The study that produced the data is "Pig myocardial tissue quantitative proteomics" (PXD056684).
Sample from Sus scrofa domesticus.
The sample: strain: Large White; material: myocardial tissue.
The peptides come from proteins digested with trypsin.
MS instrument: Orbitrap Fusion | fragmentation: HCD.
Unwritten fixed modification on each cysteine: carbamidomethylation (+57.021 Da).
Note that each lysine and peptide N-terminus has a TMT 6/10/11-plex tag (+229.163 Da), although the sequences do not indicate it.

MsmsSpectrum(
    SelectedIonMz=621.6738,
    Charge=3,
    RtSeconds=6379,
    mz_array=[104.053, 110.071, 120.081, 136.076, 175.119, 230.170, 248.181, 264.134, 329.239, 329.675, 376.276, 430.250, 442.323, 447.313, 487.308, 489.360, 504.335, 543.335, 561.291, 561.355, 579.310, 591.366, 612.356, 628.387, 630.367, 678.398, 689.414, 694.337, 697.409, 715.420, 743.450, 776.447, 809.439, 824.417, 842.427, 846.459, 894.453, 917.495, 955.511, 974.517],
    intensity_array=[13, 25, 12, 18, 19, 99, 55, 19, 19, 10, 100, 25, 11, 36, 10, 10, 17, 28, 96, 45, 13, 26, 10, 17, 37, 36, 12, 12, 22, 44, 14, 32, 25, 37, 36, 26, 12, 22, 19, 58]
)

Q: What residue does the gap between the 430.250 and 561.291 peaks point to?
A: The gap comes to 131.041. The residue that fits is methionine (M), residue mass 131.040.

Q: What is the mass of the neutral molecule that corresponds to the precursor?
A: 1862.000 Da, i.e. (m/z − 1.00728) × 3.

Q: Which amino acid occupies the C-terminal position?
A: Lysine, written K.

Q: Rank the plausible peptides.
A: EAMPPSIVMSSQK
Probability correct: 99%
Other candidates: none close

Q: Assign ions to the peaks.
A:
104.053 → imm(M)
230.170 → cleaved tag
376.276 → y1
430.250 → b2
487.308 → y2-NH3
504.335 → y2
561.291 → b3
591.366 → y3
678.398 → y4
809.439 → y5
824.417 → b6-H2O
842.427 → b6
955.511 → b7
Looks chimeric with: VLGESMAGISQNAK, 3+, precursor 621.68. Ions: b2 442.323, y2 447.313, y3 561.355, b4 628.387, y4 689.414, b5 715.420, y5 776.447, b6 846.459, b7 917.495, b8 974.517